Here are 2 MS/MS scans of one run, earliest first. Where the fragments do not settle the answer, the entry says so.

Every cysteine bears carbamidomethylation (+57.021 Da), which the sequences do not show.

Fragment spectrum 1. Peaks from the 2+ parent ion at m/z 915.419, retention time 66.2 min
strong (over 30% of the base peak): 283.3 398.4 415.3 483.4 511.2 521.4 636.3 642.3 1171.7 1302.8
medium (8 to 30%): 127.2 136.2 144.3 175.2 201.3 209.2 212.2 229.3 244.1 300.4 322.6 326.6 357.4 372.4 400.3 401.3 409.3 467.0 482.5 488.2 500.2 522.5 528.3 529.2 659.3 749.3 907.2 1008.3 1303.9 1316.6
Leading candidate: K[Carbamyl]GADIMYTGTLDCWR (prob. 85%); [Carbamyl]-KGADIMYTGTLDCWR (prob. 5%)
Positional isomers that this scan does not fully resolve.
Bond coverage: 9 of 14
Peak identities for the leading candidate: immonium Y at 136.2; a1 at 144.3; y1 at 175.2; a2 at 201.3; b2-NH3 at 212.2; b2 at 229.3; b3-NH3 at 283.3; b3 at 300.4; b4-NH3 at 398.4; b4 at 415.3; b5-NH3 at 511.2; y3 at 521.4; y3 iso1 at 522.5; b5 at 528.3; y4 at 636.3; b6-NH3 at 642.3; b6 at 659.3; y5 at 749.3; y9 at 1171.7; y10 at 1302.8; y10 iso1 at 1303.9

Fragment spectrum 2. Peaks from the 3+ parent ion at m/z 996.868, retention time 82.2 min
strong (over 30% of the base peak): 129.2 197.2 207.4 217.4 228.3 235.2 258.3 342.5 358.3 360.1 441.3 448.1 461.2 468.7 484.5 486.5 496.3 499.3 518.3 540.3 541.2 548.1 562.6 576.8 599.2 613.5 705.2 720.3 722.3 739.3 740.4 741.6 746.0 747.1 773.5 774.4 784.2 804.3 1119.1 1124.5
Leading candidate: unassigned

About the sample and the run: Species listed for the study: Homo sapiens and Mus musculus. Sample details: genotype: Abca4-/-Rdh8-/- double knockout; material: retina. Protein digestion was performed with trypsin. Precursors were fragmented using HCD; instrument: Orbitrap Fusion Lumos. Low-resolution MS/MS; allow 0.5 m/z on fragment masses.